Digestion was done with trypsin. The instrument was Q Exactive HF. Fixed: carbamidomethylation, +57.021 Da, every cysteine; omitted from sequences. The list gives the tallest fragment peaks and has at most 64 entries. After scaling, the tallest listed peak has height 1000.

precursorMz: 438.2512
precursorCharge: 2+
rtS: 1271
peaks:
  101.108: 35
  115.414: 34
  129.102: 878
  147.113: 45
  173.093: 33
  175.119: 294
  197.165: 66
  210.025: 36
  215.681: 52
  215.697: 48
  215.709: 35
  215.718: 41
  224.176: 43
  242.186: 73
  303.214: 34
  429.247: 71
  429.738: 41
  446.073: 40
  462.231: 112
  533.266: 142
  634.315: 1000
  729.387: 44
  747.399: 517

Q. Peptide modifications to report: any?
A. Modifications to report: none.

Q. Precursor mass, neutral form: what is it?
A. 874.488 Da, the result of (m/z minus 1.00728) times 2.

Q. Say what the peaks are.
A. {"175.119": "y1+", "462.231": "y4+", "533.266": "y5+", "634.315": "y6+", "747.399": "y7+", "242.186": "b2+", "729.387": "y7-H2O+", "224.176": "b2-H2O+", "101.108": "a1+", "429.247": "precursor-H2O++", "429.738": "precursor-NH3++", "173.093": "int. TA"}

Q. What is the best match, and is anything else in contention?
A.
1) KLTAATDR [99%]

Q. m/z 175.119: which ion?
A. Peak m/z 175.119 -> y1+: the last residue (R), charge 1+.

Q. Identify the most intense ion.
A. The peak at m/z 634.315 belongs to y6+, i.e. the last 6 residues (TAATDR), charge 1+.

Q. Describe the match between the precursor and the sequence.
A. The theoretical m/z is 438.2509, which gives an error of +0.7 ppm.

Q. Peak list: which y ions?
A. y1, y4, y5, y6 and y7.